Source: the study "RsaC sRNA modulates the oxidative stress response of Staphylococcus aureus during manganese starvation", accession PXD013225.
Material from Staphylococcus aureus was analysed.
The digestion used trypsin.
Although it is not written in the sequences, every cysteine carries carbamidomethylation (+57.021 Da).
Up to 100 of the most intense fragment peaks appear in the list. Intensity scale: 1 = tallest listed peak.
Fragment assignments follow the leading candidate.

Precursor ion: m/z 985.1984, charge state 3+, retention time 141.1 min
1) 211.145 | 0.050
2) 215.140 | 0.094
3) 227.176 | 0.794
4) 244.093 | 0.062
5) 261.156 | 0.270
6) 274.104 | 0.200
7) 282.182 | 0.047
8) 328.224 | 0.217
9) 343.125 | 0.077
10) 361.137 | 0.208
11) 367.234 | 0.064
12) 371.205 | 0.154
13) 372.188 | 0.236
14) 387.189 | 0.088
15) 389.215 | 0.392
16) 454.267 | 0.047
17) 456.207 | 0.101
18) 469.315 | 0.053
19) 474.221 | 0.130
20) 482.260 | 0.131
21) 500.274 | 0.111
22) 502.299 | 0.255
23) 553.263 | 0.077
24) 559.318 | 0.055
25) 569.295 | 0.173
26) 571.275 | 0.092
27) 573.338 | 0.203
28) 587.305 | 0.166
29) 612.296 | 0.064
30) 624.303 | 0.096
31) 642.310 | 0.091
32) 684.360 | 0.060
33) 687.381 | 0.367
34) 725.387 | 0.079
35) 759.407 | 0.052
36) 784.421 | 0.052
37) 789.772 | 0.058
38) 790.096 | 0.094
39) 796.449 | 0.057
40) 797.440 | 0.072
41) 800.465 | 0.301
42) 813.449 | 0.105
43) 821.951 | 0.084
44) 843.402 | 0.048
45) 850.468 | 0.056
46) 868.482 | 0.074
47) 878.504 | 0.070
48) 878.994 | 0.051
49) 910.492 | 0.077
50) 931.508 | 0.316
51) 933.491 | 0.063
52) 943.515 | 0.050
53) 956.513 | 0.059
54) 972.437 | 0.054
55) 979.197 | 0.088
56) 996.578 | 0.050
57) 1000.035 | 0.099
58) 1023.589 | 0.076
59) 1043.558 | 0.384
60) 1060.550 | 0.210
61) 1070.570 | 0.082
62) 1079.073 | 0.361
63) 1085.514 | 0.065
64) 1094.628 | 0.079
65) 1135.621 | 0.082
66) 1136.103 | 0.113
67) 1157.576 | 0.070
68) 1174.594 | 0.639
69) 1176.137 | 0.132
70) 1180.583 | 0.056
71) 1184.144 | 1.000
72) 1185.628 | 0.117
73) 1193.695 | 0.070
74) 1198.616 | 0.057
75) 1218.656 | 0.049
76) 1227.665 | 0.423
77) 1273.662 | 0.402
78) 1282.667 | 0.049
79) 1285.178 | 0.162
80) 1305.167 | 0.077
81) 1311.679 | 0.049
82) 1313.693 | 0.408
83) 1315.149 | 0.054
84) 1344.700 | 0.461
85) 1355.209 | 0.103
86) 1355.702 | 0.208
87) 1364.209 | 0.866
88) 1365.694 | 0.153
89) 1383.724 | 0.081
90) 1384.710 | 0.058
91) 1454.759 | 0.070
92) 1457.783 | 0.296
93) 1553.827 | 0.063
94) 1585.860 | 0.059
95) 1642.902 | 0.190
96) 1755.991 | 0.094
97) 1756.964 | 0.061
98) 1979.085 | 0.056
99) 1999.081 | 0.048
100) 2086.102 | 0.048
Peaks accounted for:
211.15  internal PL
215.14  internal LT
227.18  b2
244.09  internal NE
261.16  y2
274.10  internal TGD
282.18  internal PLA
328.22  b3
361.14  internal TGDS
367.23  b4-H2O
371.21  y3-H2O
372.19  y3-NH3
387.19  internal LTGD
389.22  y3
482.26  b5-H2O
500.27  b5
502.30  y4
569.30  b6-H2O
573.34  y5
587.31  b6
684.36  b7
687.38  y6
796.45  b16-H2O^2
797.44  b8
800.47  y7
813.45  y15-NH3^2
821.95  y15^2
850.47  b9-H2O
868.48  b9
878.50  y16^2
931.51  y8
979.20  precursor-H2O^3
1000.04  y18^2
1043.56  y19^2
1060.55  y9
1070.57  y20-NH3^2
1079.07  y20^2
1135.62  y21^2
1157.58  y10-NH3
1174.59  y10
1180.58  b12-H2O
1184.14  y22^2
1218.66  y23-H2O^2
1227.67  y23^2
1273.66  y11
1285.18  y24^2
1305.17  y25-NH3^2
1311.68  b13
1313.69  y25^2
1344.70  y12
1355.21  y26-H2O^2
1355.70  y26-NH3^2
1364.21  y26^2
1457.78  y13
1642.90  y15
1755.99  y16
1999.08  y18
2086.10  y19
Proposed peptide: LLTGDSPLASNELGKLAVNEMLNAIQNK, probability 0.99
Mods: none; Chemical formula: C127H217N35O43S; Monoisotopic mass: 2952.5590 Da; Share of listed intensity explained: 80%; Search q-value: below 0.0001; Protein: Protein/nucleic acid deglycase HchA (hchA, P64312); Organism: Staphylococcus aureus; Observed mass: 2952.573 Da; Residues the ladder does not order: N11-E12, G14-K15, N27-K28